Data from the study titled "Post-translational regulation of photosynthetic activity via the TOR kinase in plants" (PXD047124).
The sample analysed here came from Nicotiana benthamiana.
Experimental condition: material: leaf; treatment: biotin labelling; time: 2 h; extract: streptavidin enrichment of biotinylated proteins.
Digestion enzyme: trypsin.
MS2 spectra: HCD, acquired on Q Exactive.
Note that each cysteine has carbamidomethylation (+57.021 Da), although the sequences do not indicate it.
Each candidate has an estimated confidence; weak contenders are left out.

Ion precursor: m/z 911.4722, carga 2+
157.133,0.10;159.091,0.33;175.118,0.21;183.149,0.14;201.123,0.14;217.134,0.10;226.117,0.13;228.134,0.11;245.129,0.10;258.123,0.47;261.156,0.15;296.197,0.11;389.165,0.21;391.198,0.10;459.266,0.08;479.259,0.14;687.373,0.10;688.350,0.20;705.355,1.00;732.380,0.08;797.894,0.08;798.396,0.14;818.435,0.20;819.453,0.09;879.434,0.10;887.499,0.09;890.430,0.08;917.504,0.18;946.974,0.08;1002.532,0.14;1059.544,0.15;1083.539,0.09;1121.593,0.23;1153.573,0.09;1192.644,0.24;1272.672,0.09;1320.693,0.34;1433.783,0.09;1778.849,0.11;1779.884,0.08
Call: WAMLGAAGFVIPEAFNK
ID confidence: 0.99
Other candidates: none
Molecular formula: C87H128N20O21S
Error: +0.8 ppm
Cleavages seen: 10 of 16
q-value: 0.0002
Precursor neutral mass: 1820.930 Da
Residues the ladder does not order: W1-A2, G5-A6, G8-F9, P12-E13, A14-F15, N16-K17
What each peak is:
m/z 705.355: y6
m/z 258.123: b2
m/z 1320.693: y13
m/z 159.091: Imm-W
m/z 1192.644: y11
m/z 1121.593: y10
m/z 389.165: b3
m/z 818.435: y7
m/z 917.504: y8
m/z 261.156: y2
m/z 479.259: y4
m/z 217.134: int ML-CO
m/z 391.198: y3-NH3
m/z 245.129: int ML
m/z 1433.783: y14
m/z 459.266: y8^2